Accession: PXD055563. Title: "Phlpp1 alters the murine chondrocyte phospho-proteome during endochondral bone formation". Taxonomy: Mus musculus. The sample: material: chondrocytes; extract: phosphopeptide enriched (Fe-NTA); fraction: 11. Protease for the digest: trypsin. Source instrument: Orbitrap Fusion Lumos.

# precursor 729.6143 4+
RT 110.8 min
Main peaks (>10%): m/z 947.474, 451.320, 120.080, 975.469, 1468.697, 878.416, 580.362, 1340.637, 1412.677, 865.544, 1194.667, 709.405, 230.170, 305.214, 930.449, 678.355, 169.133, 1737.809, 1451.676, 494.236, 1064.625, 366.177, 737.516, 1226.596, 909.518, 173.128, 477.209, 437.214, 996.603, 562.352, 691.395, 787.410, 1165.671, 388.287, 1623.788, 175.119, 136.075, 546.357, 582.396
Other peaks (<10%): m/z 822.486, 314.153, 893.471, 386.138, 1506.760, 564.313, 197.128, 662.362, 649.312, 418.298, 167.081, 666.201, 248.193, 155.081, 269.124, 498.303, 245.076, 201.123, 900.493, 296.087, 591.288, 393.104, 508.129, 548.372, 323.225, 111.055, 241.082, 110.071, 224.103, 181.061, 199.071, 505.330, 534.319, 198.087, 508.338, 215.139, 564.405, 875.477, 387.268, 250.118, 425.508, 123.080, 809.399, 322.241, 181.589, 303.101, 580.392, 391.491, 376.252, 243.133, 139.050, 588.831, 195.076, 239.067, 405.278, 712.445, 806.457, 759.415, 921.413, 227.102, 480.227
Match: [TMTpro]-QMNMS[Phospho]PPPGNAGPVIMSLEEK[TMTpro] - 99%
PTMs: a TMTpro tag on the N-terminus, phosphorylation on S5 and a TMTpro tag on K21
Precursor mass error: -0.3 ppm
Backbone bonds with an ion: 8 of 20
Precursor neutral mass: 2914.428 Da
Stretches of unproven order: Q1-M2, S5-M16
Interpreted peaks:
y1: 451.320
b6-H3PO4: 975.469
b12-H3PO4: 1468.697
b5-H3PO4: 878.416
y2: 580.362
b10-H3PO4: 1340.637
y3: 709.405
cleaved tag: 305.214
b3: 678.355
internal PPGNAG: 494.236
internal PPGN: 366.177
b9-H3PO4: 1226.596
y5: 909.518
internal PPGNA: 437.214
y2-H2O: 562.352
y3-H2O: 691.395
y4: 822.486
b2: 564.313
internal PGN: 269.124
b4: 809.399
a1: 405.278